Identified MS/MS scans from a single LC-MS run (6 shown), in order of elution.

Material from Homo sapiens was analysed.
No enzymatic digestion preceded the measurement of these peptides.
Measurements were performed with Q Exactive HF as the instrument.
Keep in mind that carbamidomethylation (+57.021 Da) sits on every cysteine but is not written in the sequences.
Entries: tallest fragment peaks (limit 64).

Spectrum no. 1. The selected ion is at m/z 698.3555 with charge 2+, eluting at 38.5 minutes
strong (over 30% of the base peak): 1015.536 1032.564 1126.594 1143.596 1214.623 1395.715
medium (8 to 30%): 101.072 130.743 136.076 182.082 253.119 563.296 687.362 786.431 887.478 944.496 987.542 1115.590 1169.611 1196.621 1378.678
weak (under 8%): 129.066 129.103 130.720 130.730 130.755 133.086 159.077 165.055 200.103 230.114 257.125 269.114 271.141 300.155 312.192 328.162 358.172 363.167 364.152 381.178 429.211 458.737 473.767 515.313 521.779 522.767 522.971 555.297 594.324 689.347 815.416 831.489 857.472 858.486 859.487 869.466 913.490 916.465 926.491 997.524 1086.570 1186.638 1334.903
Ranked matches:
#1 RKMVGDVTGAQAY: near certain
Formula: C59H98N18O19S; Intensity explained: 74%; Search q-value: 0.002
Fragment assignments: 1143.596 = b11 | 1015.536 = b10 | 1395.715 = parent | 1214.623 = b12 | 987.542 = a10 | 944.496 = b9 | 687.362 = b6 | 887.478 = b8 | 182.082 = y1 | 786.431 = b7 | 253.119 = y2 | 563.296 = b11-H2O²⁺ | 136.076 = imm(Y) | 1196.621 = b12-H2O | 101.072 = imm(Q) | 363.167 = y3-H2O | 200.103 = AQ internal | 1186.638 = a12 | 859.487 = a8 | 869.466 = b8-H2O | 997.524 = b10-H2O | 515.313 = b4 | 257.125 = GAQ internal | 328.162 = GAQA internal | 358.172 = TGAQ internal | 926.491 = b9-H2O | 129.066 = GA internal | 230.114 = TGA internal | 381.178 = y3 | 159.077 = TG internal | 271.141 = AQA internal | 364.152 = y3-NH3 | 689.347 = parent-H2O²⁺

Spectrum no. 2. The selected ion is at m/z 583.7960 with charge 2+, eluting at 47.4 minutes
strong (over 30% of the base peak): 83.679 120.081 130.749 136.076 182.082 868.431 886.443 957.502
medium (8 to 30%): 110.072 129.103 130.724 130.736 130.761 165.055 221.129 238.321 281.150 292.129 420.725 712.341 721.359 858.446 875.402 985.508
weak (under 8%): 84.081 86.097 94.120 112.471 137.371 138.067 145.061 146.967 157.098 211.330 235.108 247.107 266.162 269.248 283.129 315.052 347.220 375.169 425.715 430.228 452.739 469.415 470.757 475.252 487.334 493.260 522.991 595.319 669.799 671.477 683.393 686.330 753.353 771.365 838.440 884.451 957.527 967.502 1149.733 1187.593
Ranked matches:
#1 HKVETFSGVY: very likely
Formula: C54H79N13O16; Intensity explained: 51%; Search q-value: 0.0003; From protein: Small ribosomal subunit protein eS7 (RPS7, P62081)
Fragment assignments: 886.443 = b8 | 182.082 = y1 | 136.076 = imm(Y) | 868.431 = b8-H2O | 120.081 = imm(F) | 129.103 = GV-CO internal | 985.508 = b9 | 110.072 = imm(H) | 858.446 = a8 | 292.129 = FSG internal | 281.150 = y2 | 967.502 = b9-H2O | 493.260 = b9²⁺ | 347.220 = b3-H2O | 266.162 = b2 | 157.098 = GV internal | 595.319 = b5 | 84.081 = imm(K-NH3) | 235.108 = FS internal | 145.061 = SG internal

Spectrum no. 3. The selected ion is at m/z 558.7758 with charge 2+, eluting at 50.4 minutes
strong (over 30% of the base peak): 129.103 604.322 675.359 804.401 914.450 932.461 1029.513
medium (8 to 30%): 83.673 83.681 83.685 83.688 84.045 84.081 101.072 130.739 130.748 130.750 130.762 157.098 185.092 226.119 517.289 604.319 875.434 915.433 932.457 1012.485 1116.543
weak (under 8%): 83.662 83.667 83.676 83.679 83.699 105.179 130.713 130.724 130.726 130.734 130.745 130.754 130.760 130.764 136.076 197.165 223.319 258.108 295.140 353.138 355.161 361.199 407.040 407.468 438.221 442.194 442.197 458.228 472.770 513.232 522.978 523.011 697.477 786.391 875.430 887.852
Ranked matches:
#1 SPQEASGVRW: near certain
Formula: C48H73N15O16; Intensity explained: 61%; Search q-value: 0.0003; From protein: Developmental pluripotency-associated protein 4 (DPPA4, Q7L190)
Fragment assignments: 1029.513 = y9 | 675.359 = y6 | 804.401 = y7 | 914.450 = y8-H2O | 1116.543 = parent | 101.072 = imm(Q) | 517.289 = y4 | 157.098 = a2 | 185.092 = b2 | 915.433 = y8-NH3 | 1012.485 = y9-NH3 | 604.319 = y5 | 226.119 = PQ internal | 932.457 = y8 | 84.045 = imm(E-H2O) | 786.391 = y7-H2O | 442.194 = b4 | 361.199 = y2 | 258.108 = QE internal | 295.140 = b3-H2O | 513.232 = b5 | 355.161 = PQE internal

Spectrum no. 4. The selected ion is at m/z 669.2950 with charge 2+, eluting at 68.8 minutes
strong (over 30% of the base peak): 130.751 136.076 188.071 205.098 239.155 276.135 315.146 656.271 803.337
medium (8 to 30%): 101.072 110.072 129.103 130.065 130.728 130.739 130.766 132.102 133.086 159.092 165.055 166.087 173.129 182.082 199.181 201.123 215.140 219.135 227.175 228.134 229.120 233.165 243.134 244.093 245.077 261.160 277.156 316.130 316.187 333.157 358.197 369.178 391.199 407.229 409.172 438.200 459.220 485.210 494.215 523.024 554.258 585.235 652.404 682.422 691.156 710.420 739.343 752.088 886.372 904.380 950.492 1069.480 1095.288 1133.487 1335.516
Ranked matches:
#1 M[Oxidation]PPQDAFTTQW: near certain
Formula: C60H84N14O19S; Intensity explained: 28%; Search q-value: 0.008
Fragment assignments: 205.098 = y1 | 803.337 = b7 | 656.271 = b6 | 315.146 = y2-H2O | 316.130 = y2-NH3 | 101.072 = imm(Q) | 159.092 = imm(W) | 438.200 = PPQD internal | 739.343 = b7-CH4SO | 333.157 = y2 | 886.372 = b8-H2O | 1133.487 = b10 | 585.235 = b5 | 904.380 = b8

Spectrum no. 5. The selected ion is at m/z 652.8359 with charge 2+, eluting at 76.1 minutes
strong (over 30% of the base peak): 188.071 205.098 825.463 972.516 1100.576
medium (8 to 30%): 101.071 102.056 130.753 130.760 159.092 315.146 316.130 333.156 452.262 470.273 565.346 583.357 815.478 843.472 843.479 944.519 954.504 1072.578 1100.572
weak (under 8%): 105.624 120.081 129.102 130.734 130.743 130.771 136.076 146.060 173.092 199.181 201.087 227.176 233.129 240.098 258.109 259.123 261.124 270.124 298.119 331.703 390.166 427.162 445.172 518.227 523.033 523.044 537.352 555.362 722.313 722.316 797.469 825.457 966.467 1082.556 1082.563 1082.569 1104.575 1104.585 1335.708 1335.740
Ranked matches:
#1 EALRLPYEQW: near certain
Formula: C61H89N15O17; Intensity explained: 68%; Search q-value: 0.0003; From protein: 6-phosphofructo-2-kinase/fructose-2,6-bisphosphatase 3 (PFKFB3, Q16875)
Fragment assignments: 972.516 = b8 | 825.463 = b7-H2O | 205.098 = y1 | 565.346 = b5-H2O | 315.146 = y2-H2O | 316.130 = y2-NH3 | 1100.572 = b9 | 843.472 = b7 | 954.504 = b8-H2O | 470.273 = b4 | 583.357 = b5 | 944.519 = a8 | 159.092 = imm(W) | 452.262 = b4-H2O | 1072.578 = a9 | 102.056 = a1 | 815.478 = a7 | 333.156 = y2 | 101.071 = imm(Q) | 390.166 = PYE internal | 555.362 = a5 | 722.313 = y5 | 240.098 = EQ-H2O internal | 233.129 = PY-CO internal | 136.076 = imm(Y) | 173.092 = a2 | 261.124 = PY internal | 201.087 = b2 | 518.227 = PYEQ internal | 258.109 = EQ internal | 331.703 = b6-H2O²⁺ | 1104.585 = y8 | 445.172 = y3-NH3 | 1082.563 = b9-H2O

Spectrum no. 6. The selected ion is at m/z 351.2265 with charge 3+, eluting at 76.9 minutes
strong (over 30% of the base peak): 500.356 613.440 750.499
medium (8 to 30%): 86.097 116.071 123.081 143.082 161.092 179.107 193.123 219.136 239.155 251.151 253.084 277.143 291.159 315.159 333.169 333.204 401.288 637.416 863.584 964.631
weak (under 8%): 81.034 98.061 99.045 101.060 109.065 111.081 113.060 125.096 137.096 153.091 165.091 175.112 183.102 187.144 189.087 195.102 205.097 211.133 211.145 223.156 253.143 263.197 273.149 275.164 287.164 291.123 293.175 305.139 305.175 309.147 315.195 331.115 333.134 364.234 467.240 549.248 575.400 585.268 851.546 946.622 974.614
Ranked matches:
#1 STLHLVLRL: near certain
Formula: C48H86N14O12; Intensity explained: 45%; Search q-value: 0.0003
Fragment assignments: 750.499 = y6 | 613.440 = y5 | 500.356 = y4 | 251.151 = LH internal | 863.584 = y7 | 86.097 = imm(L/I) | 401.288 = y3 | 964.631 = y8 | 161.092 = a2 | 223.156 = LH-CO internal | 189.087 = b2 | 364.234 = LHL internal | 946.622 = y8-H2O